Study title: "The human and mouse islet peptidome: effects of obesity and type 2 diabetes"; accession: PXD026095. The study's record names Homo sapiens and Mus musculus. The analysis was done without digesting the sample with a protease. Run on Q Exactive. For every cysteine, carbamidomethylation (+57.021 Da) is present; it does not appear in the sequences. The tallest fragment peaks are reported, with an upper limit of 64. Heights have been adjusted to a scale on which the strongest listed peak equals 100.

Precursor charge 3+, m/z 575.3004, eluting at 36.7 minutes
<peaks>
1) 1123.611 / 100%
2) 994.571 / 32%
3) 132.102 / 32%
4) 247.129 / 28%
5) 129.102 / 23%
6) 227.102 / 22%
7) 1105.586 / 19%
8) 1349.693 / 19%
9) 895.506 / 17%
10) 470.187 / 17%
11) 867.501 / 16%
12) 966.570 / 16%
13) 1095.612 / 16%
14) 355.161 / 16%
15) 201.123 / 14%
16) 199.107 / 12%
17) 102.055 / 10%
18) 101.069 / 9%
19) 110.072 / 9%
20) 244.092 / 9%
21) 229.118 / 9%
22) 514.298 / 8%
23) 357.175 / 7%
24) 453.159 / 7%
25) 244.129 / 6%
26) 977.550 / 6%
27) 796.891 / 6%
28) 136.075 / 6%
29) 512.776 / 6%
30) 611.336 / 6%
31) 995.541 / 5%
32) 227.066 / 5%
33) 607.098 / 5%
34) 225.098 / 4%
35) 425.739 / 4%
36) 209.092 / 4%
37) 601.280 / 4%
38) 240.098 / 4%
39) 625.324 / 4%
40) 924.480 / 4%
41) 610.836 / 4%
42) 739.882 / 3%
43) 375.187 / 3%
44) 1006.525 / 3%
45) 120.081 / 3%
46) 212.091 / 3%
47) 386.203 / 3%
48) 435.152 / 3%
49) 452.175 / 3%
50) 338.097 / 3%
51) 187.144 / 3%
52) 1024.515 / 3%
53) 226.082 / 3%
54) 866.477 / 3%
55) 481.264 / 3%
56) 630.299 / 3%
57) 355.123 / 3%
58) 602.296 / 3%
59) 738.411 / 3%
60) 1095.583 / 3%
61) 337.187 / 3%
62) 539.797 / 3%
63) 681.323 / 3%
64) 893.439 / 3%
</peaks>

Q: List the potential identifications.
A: {"KAGEKPNGLVEPEQDL": "very high"}

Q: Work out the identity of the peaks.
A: 132.102 is y1 +L | 247.129 is y2 +D | 375.187 is y3 +Q | 601.280 is y5 +PE | 386.203 is b4 | 514.298 is b5 +K | 895.506 is b9 | 994.571 is b10 +V | 1123.611 is b11 +E | 610.836 is b12++ +P | 1349.693 is b13 +E | 796.891 is b15++ +QD | 229.118 is y2-H2O | 357.175 is y3-H2O | 120.081 is b3-H2O++ | 977.550 is b10-NH3 | 1105.586 is b11-H2O | 867.501 is a9 | 966.570 is a10 | 1095.612 is a11 | 199.107 is internal-EP-CO | 209.092 is internal-EP-H2O | 227.102 is internal-EP | 244.092 is internal-QD | 355.161 is internal-PEQ | 470.187 is internal-PEQD | 101.069 is imm. Q | 102.055 is imm. E

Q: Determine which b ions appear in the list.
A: b4, b5, b9, b10, b11, b12, b13 and b15.